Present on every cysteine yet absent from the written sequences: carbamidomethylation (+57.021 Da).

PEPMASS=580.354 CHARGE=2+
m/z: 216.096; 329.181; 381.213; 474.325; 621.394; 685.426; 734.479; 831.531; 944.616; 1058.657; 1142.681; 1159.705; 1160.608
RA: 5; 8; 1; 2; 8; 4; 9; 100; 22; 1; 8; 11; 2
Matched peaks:
mz,ion
474.33,y(3) +K[hydroxyisobutyryl]LK
621.39,y(4) +F
734.48,y(5) +I
831.53,y(6) +P
944.62,y(7) +L
1058.66,y(8) +N
216.10,b(2) +TN
329.18,b(3) +L
1159.71,p
685.43,PIFK[hydroxyisobutyryl]L internal
Candidate sequences:
1. TNLPIFK[hydroxyisobutyryl]LK (0.85)
2. something unlisted (0.15)
Elemental formula: C56H94N12O14; Bonds covered: 6 of 8; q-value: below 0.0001; Observed mass: 1158.693 Da; Residues whose order the peaks leave open: K7-K9

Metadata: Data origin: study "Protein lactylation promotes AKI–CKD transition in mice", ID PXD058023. Species of origin: Mus musculus. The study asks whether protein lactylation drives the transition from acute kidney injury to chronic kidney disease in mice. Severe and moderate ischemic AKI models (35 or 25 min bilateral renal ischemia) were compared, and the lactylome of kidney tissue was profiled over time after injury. Recorded for this sample: material: kidney. Protease for the digest: trypsin. Spectrometer: timsTOF Pro. The peak lists were processed by MaxQuant, which moves fragments of known charge to their 1+ m/z.